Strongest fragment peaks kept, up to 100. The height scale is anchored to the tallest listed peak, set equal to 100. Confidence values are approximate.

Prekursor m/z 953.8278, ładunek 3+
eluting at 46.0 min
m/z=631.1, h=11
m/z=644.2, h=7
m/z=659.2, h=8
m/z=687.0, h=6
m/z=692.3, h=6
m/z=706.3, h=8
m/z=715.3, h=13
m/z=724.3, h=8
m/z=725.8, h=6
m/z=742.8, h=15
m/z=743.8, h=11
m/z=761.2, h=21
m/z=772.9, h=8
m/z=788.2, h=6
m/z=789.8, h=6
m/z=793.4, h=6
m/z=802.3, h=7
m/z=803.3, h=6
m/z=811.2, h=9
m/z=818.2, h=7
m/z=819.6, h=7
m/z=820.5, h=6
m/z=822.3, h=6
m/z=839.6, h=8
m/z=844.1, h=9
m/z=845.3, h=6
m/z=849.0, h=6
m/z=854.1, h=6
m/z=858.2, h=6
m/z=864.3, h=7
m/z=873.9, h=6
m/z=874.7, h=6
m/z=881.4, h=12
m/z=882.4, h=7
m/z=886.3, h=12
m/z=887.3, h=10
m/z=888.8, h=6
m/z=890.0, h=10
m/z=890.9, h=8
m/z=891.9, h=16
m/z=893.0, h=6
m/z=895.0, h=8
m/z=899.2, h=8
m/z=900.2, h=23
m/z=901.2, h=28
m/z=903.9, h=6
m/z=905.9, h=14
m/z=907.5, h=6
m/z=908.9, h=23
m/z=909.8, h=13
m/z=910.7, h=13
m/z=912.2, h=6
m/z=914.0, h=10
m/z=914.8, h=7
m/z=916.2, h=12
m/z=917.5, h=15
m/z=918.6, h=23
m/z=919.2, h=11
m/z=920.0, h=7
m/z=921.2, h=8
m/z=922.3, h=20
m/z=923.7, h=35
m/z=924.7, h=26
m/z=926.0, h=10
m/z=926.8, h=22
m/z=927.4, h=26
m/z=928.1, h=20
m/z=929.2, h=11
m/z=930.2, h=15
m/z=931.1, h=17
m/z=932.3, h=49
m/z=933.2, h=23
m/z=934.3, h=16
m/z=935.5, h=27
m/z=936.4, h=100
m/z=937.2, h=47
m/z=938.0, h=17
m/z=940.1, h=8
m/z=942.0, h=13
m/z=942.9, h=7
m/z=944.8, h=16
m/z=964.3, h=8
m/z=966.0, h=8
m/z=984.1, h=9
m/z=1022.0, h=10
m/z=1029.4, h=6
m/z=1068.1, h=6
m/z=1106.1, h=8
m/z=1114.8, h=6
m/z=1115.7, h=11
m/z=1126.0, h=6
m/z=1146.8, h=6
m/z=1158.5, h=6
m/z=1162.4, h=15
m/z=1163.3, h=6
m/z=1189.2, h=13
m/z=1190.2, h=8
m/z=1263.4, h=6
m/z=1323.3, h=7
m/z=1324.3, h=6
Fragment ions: 631.1 (y6), 916.2 (y17^2+), 1158.5 (b10)
First choice: SLNDHHVLLEGTLLKPNM[+15.9949]VTPGSENK
Chance of being right: 0.90
PTMs: oxidation on M18
Molecular formula: C123H203N35O41S
Calculated mass: 2858.4596 Da
Explained intensity: 2%
Measured neutral mass: 2858.462 Da

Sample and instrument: The protein sample was treated with trypsin for digestion. Fragmentation mode: CID. Fragment m/z values are accurate only to about 0.5.